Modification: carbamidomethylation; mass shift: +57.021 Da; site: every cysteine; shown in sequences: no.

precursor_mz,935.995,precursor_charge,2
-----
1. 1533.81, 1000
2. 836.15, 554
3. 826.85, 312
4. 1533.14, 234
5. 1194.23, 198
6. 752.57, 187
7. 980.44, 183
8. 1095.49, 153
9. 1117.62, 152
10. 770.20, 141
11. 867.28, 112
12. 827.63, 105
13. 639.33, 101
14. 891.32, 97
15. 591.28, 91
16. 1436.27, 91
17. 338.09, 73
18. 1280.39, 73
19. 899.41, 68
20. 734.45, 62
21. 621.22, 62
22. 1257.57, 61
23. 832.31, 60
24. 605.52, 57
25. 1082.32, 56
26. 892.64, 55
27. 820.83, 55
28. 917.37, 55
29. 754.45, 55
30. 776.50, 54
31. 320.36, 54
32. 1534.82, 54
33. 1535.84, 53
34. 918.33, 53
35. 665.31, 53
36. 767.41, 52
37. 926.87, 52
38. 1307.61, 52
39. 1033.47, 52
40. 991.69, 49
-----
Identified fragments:
338.09 → b3
591.28 → y5
754.45 → y6
767.41 → y13^2+
776.50 → b7
826.85 → y14-H2O^2+
836.15 → y14^2+
867.28 → y7
891.32 → b8
926.87 → p-H2O^2+
980.44 → y8
1095.49 → y9
1117.62 → b10
1280.39 → b11
1307.61 → y11
1533.81 → y13
1534.82 → y13 isotope
Peptide: VTHPEIVDLLYSEVEK - confident, 99%
Explained intensity: 61%; Bonds covered: 8 of 15; Protein match: 2,3-diketo-L-gulonate-binding periplasmic protein YiaO (yiaO_1, A0A136WHI4); Residues: 351-366; Taxon: Anaerotignum neopropionicum; Stretches of unproven order: V1-T2, P4-E5, I6-V7, S12-K16

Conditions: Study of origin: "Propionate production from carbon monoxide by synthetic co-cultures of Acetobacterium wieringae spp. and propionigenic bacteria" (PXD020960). The study covers Acetobacterium wieringae and Anaerotignum neopropionicum DSM 3847. The sample: strain: Acetobacterium wieringae strain JM + Anaerotignum neopropionicum DSM 3847; material: cell pellet; treatment: carbon monoxide with 20 mM acetate; medium: basal medium with 1 mM formate, 0.1 g/L yeast extract, 20 mM acetate, CO/N2/CO2 (50:30:20) headspace; time: day 4; extract: SDS lysate, in-gel trypsin digest; fraction: gel slice 2. The peptides come from proteins digested with trypsin. The spectra come from LTQ Orbitrap, and fragmentation was by CID. Fragment m/z values are accurate only to about 0.5.